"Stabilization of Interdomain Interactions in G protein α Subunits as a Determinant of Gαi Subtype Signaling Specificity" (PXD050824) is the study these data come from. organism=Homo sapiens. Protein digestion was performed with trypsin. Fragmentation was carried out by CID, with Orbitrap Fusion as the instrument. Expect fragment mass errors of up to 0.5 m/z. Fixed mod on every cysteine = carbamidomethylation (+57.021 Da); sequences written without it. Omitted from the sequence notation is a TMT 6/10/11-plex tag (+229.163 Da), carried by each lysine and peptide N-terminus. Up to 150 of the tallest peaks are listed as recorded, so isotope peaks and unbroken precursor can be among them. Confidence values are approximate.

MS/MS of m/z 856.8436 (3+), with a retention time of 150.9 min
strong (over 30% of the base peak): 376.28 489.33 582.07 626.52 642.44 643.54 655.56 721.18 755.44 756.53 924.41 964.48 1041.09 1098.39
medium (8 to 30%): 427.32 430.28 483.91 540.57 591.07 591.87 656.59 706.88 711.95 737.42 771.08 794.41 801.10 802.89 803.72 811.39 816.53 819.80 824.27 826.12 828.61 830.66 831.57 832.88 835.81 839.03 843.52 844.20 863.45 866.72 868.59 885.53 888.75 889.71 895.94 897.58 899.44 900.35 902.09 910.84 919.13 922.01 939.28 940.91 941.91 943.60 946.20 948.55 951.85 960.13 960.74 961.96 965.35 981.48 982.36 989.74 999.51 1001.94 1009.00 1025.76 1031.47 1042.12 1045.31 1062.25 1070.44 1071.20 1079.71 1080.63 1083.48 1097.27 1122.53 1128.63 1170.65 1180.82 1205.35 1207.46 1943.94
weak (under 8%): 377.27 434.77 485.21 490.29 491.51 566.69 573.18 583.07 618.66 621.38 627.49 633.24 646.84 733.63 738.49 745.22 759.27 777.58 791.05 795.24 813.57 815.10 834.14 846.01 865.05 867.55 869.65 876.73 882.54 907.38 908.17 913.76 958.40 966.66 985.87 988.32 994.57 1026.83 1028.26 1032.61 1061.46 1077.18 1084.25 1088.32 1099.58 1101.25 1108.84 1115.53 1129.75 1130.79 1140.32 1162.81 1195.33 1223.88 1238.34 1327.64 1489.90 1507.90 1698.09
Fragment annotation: 964.48 y14²⁺, 642.44 b4, 655.56 b10-H2O²⁺, 626.52 y3, 721.18 b11²⁺, 376.28 y1, 582.07 b9-H2O²⁺, 489.33 y2, 755.44 y4, 643.54 b4 13C, 1128.63 y7, 868.59 y5, 794.41 b12²⁺, 1097.27 b17²⁺, 981.48 y6, 1079.71 b8, 1070.44 y16²⁺, 591.07 b9²⁺, 711.95 b11-H2O²⁺, 1180.82 b9, 948.55 b7-H2O, 430.28 b2, 434.77 y5²⁺, 1129.75 y7 13C, 490.29 y2 13C, 627.49 y3 13C, 869.65 y5 13C, 966.66 b7, 1698.09 y12-H2O, 621.38 y8²⁺, 1489.90 y10, 377.27 y1 13C, 1327.64 b10
Match: SLPDPNLITFLFLLEHLK
Estimated confidence: 0.99
Formula: C118[13C]8H200N24[15N]2O30; Monoisotopic mass: 2567.5133 Da; Precursor error: -1.7 ppm; Explained intensity: 41%; Backbone bonds with an ion: 13 of 17; Source protein: Active breakpoint cluster region-related protein (ABR, Q12979); Taxon: Homo sapiens; Neutral mass: 2567.509 Da